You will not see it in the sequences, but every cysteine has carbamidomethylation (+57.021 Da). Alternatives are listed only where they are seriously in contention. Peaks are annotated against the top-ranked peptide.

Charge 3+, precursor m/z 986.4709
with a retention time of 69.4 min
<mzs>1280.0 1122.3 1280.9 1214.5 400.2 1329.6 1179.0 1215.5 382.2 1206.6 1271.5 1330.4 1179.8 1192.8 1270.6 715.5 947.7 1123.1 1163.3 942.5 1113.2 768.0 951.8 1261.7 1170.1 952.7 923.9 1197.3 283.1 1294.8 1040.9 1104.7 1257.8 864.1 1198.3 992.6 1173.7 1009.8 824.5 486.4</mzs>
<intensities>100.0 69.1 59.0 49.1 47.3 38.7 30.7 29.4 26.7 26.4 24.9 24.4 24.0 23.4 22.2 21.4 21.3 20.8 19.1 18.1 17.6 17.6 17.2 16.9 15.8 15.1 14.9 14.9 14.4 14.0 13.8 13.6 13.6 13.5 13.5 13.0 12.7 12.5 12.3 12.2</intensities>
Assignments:
283.1 → b3-H2O
382.2 → b4-H2O
400.2 → b4
715.5 → b7
824.5 → y7
947.7 → y16^2
1040.9 → y18^2
1113.2 → y19-H2O^2
1122.3 → y19^2
1179.0 → y20^2
1214.5 → y21^2
1270.6 → y22-H2O^2
1280.0 → y22^2
1329.6 → y23^2
Candidate sequences:
#1 GDKVMAIYEGFTVQNEANKYQLSVSK and a calcium ion in place of two protons (+37.947 Da), position not fixed by the fragments [low]

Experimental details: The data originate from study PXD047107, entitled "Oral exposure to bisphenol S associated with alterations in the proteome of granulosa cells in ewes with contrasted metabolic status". This sample is of Ovis aries origin. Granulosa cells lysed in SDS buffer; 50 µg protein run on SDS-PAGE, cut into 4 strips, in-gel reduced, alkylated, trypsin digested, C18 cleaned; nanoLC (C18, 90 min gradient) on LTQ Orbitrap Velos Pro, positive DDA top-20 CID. Conditions of this sample: strain: Ile-de-France; material: granulosa cells from preovulatory follicles; fraction: gel band 1. Proteins were subjected to digestion with trypsin. Instrument of acquisition: LTQ Orbitrap Velos. Fragment tolerance: 0.5 m/z.